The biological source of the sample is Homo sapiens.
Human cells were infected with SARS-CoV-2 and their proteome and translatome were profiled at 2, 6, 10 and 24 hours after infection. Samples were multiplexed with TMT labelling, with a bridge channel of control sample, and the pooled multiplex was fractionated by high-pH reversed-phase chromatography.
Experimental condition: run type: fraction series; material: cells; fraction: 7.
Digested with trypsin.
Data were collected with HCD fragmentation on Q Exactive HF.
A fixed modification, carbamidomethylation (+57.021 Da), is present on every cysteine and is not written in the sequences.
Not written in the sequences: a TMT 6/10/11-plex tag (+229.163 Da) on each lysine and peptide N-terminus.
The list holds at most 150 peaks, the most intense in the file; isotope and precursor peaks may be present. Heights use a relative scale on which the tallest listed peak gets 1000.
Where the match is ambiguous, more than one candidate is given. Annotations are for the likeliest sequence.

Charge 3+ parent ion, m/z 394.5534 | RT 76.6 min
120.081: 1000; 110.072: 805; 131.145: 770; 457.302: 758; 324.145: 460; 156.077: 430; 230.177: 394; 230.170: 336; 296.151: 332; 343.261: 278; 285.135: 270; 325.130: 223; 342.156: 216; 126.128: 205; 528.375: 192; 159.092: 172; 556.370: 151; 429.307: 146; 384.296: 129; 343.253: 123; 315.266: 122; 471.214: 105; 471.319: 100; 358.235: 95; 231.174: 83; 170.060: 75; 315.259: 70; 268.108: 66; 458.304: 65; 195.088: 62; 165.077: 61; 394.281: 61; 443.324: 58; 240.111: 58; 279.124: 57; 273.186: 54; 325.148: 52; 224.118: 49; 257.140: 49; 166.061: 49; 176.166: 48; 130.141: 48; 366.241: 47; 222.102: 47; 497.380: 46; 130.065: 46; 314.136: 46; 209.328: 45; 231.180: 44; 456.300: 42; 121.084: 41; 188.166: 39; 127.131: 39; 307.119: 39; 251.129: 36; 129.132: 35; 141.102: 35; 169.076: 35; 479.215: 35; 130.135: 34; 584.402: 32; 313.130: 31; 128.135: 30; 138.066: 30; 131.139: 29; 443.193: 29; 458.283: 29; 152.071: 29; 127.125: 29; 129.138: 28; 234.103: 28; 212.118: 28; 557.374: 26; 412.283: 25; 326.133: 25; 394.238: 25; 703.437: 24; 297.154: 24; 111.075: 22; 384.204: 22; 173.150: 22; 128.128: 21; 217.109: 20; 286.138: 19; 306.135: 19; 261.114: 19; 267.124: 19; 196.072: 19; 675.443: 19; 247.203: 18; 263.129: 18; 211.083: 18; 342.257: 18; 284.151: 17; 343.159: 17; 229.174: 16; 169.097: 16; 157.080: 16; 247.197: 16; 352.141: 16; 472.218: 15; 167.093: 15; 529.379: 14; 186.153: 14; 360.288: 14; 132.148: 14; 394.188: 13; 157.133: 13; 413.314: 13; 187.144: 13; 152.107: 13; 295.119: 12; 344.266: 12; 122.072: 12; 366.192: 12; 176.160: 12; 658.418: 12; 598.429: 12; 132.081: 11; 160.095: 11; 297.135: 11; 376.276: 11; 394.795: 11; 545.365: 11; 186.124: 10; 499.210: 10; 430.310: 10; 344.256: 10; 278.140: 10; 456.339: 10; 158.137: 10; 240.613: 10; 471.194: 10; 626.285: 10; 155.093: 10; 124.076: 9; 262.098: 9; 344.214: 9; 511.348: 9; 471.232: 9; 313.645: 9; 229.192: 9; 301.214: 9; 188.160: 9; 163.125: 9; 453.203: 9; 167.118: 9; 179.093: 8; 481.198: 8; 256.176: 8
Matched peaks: 156.077 -> y1 +H | 342.156 -> y2 +W | 479.215 -> y3 +H | 240.111 -> y3(2+) | 626.285 -> y4 +F | 313.645 -> y4(2+) | 343.253 -> b1 +L | 457.302 -> b2 +N | 556.370 -> b3 +V | 703.437 -> b4 +F | 138.066 -> y1-18 | 324.145 -> y2-18 | 315.259 -> a1 | 429.307 -> a2 | 528.375 -> a3 | 675.443 -> a4 | 257.140 -> internal FH-28 | 285.135 -> internal FH | 384.204 -> internal VFH | 471.214 -> internal FHW | 110.072 -> imm. H | 120.081 -> imm. F | 159.092 -> imm. W | 230.170 -> whole tag | 126.128 -> tag reporter | 127.125 -> tag reporter | 127.131 -> tag reporter | 128.128 -> tag reporter | 128.135 -> tag reporter | 129.132 -> tag reporter | 129.138 -> tag reporter | 130.135 -> tag reporter | 130.141 -> tag reporter | 131.139 -> tag reporter | 131.145 -> tag reporter | 111.075 -> imm. H 13C | 121.084 -> imm. F 13C | 132.148 -> tag reporter 13C | 157.080 -> y1 13C | 160.095 -> imm. W 13C | 231.174 -> whole tag 13C | 240.613 -> y3(2+) 13C | 286.138 -> internal FH 13C | 325.148 -> y2-18 13C | 343.159 -> y2 13C | 344.256 -> b1 13C | 430.310 -> a2 13C | 458.304 -> b2 13C | 472.218 -> internal FHW 13C | 529.379 -> a3 13C | 557.374 -> b3 13C
Possible peptides:
  LNVFHWH (confidence 95%)
Modifications: only the fixed ones
Chemical formula: C55[13C]4H81N14[15N]O11
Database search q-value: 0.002
Protein: Beta-hexosaminidase subunit alpha (HEXA, P06865)
Residues: 198-204
Taxon: Homo sapiens
Measured neutral mass: 1180.638 Da
Cleavage: one end was not made by the enzyme
Order not shown by the fragments: none